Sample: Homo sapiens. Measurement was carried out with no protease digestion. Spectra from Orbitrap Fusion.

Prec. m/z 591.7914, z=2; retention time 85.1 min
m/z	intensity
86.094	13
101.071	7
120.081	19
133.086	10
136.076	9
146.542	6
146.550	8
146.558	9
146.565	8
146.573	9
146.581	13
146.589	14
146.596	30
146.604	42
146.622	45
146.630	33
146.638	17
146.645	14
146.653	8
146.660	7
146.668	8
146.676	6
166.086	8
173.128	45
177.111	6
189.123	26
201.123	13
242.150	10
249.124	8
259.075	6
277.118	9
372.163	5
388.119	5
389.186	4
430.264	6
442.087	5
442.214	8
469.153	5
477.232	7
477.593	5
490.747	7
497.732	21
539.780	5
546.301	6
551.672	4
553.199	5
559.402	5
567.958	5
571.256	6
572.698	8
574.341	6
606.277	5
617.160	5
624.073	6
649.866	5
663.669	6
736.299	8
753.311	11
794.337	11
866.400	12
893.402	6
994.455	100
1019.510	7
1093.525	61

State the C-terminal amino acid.
Alanine [A].

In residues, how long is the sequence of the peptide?
It contains 10 residues.

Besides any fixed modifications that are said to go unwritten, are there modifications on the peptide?
Yes. Modification list: oxidation on M6.

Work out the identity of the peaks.
86.09 -> immonium L/I; 101.07 -> immonium Q; 120.08 -> immonium F; 173.13 -> a2; 189.12 -> y2; 201.12 -> b2; 389.19 -> internal M[+15.9949]LQ; 430.26 -> y4; 477.23 -> b4; 553.20 -> internal FEEM[+15.9949]; 606.28 -> b5; 753.31 -> b6; 866.40 -> b7; 994.46 -> b8; 1093.53 -> b9

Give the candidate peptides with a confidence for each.
SLFEEM[+15.9949]LQVA
How sure: 0.99

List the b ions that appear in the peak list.
b2, b4, b5, b6, b7, b8 and b9.